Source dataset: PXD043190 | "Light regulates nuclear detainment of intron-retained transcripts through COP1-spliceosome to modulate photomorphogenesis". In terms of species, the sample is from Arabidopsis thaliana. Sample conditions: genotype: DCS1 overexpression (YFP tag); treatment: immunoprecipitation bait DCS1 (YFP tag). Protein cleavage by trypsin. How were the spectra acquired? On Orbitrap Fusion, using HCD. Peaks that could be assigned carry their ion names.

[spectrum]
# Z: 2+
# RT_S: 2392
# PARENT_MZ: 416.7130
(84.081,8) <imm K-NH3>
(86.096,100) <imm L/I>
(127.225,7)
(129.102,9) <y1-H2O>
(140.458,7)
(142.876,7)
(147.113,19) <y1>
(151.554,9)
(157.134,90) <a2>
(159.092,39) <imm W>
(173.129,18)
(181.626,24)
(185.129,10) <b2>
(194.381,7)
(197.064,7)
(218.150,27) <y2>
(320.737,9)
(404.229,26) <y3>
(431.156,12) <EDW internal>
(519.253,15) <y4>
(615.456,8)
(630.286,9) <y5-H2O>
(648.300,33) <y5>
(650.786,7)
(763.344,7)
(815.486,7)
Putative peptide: AIEDWAK (prob. 0.98)
Elemental formula: C38H57N9O12
Calculated monoisotopic mass: 831.4127 Da
Intensity explained: 76%
Bond coverage: 5 of 6
Measured neutral mass: 831.411 Da